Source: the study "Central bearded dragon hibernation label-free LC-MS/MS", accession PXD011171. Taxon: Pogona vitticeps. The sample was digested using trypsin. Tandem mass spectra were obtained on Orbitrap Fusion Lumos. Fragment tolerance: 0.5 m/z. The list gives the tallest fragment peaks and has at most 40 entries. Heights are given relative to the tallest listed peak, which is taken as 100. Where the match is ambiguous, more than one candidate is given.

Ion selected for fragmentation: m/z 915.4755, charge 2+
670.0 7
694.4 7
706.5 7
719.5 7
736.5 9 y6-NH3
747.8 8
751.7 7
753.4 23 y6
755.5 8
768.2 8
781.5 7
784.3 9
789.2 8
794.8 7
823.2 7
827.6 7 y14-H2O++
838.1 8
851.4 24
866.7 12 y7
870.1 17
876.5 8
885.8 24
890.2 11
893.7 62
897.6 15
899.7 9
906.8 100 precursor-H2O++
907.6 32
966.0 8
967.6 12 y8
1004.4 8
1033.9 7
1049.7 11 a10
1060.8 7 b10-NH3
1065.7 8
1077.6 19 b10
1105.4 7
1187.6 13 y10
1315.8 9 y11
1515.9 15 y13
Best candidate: TGRSIKGYTLPPHC[Carbamidomethyl]SR 90%
PTMs: carbamidomethylation on C14
Precursor mass error: -0.1 ppm
Matched intensity: 41%
Bonds covered: 6 of 15
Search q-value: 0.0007
Source protein: Creatine kinase M-type (CKM, A0A6J0T6F6)
Order taken from the database: T1-R3, S4-I5, G7-Y8, P11-R16